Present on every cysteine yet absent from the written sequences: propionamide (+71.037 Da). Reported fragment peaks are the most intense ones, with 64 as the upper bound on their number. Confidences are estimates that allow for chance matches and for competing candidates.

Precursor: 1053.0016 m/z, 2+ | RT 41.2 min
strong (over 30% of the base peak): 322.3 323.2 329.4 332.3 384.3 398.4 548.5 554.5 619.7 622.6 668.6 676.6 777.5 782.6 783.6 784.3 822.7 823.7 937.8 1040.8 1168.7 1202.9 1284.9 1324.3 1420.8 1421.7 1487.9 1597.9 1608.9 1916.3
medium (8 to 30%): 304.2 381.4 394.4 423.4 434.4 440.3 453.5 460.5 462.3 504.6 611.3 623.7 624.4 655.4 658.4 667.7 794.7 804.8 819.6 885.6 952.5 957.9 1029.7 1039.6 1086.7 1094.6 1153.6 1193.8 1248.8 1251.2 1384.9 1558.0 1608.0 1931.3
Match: LGINTWHDESGIYANSEAK, 99%
Modifications: none; Calculated mass: 2103.9861 Da; Error: +1.2 ppm; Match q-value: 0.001; Measured neutral mass: 2103.989 Da; Order not fixed by the main ion series: L1-N4, T5-W6, G11-I12, S16-K19
Assigned peaks: {"y4": 434.4, "y5": 548.5, "y6": 619.7, "y7": 782.6, "y9": 952.5, "y10": 1039.6, "y11": 1168.7, "y13": 1420.8, "b4": 398.4, "b7": 822.7, "b8": 937.8, "b10": 1153.6, "b14": 1558.0, "b4-NH3": 381.4, "b6-H2O": 667.7, "b6-NH3": 668.6, "b11-NH3": 1193.8, "a7": 794.7}

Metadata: Material from Mus musculus was analysed. The enzyme used for digestion was trypsin. MS/MS on LTQ Orbitrap Elite, fragmentation by CID. Low-resolution MS/MS; allow 0.5 m/z on fragment masses.